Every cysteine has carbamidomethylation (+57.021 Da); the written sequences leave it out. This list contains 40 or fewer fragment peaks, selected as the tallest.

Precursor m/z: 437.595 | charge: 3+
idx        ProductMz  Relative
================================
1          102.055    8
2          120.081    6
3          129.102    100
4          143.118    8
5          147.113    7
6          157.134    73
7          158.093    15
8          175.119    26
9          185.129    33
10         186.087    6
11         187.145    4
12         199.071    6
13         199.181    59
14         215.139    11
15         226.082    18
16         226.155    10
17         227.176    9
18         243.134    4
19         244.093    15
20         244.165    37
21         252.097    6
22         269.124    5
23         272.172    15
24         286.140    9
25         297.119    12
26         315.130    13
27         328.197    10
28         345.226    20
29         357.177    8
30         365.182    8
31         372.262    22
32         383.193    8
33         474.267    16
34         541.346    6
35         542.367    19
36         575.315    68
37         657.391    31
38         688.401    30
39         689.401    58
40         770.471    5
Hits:
1) LIENAIN[Deamidated]GIKPK, 99%
Mods: deamidation on N7 | Calculated mass: 1309.7606 Da | Explained intensity: 42% | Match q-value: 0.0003 | From protein: Lipoprotein (FUT82_13800, A0A0B7GT51) | Location: 174-185 | Stretches of unproven order: E3-A5, G8-I9
Assignments:
102.055: Imm-E
129.102: y1-H2O
147.113: y1
199.181: a2
226.155: y2-H2O
227.176: b2
244.165: y2
286.140: internal IN[Deamidated]G
297.119: internal ENA-H2O
315.130: internal ENA
357.177: internal IEN
372.262: y3
542.367: y5
657.391: y6
770.471: y7

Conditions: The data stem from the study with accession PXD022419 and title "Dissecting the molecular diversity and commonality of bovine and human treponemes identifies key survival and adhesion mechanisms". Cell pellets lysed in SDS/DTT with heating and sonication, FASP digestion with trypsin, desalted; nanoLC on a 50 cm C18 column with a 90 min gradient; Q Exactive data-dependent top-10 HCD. Conditions of this sample: material: cell pellet. Digestion was done with trypsin. Acquisition was done on Q Exactive.